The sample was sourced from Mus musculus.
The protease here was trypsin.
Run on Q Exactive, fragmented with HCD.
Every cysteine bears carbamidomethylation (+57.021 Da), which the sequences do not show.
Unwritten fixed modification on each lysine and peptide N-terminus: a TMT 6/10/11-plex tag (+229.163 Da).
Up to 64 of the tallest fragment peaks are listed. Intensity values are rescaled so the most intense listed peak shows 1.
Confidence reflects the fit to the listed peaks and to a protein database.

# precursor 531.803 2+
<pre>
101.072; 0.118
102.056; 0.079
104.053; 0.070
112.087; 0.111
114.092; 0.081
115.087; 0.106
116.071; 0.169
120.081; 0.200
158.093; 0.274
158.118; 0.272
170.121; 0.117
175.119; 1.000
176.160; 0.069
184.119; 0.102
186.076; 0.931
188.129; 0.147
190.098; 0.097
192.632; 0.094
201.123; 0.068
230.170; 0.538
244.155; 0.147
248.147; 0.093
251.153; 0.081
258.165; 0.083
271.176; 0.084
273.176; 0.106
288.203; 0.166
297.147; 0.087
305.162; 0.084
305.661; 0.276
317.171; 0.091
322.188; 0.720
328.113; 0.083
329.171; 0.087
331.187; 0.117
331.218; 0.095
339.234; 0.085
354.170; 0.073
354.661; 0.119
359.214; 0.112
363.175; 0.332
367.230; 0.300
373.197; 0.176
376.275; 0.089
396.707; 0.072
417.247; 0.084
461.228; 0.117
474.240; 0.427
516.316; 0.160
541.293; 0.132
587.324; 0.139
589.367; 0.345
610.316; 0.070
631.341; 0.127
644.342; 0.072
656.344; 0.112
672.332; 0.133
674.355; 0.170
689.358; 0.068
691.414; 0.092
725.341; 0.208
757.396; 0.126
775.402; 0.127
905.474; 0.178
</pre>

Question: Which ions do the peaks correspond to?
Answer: 175.119 (y1 +R); 288.203 (y2 +L); 589.367 (y5 +LST); 359.214 (b1 +E); 474.240 (b2 +D); 587.324 (b3 +L); 674.355 (b4 +S); 775.402 (b5 +T); 158.093 (y1-NH3); 271.176 (y2-NH3); 656.344 (b4-H2O); 757.396 (b5-H2O); 331.218 (a1); 102.056 (immonium E); 112.087 (immonium R-NH3); 230.170 (whole tag)

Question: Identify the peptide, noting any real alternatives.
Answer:
  EDLSTLR - confident

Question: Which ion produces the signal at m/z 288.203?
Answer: m/z 288.203 is labelled y2, which refers to the last 2 residues (LR), charge 1+.

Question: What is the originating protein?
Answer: Unconventional myosin-VIIb (Myo7b, Q99MZ6), residues 51 to 57; it is shared, with other genes numbering 1.

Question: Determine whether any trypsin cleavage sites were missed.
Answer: None.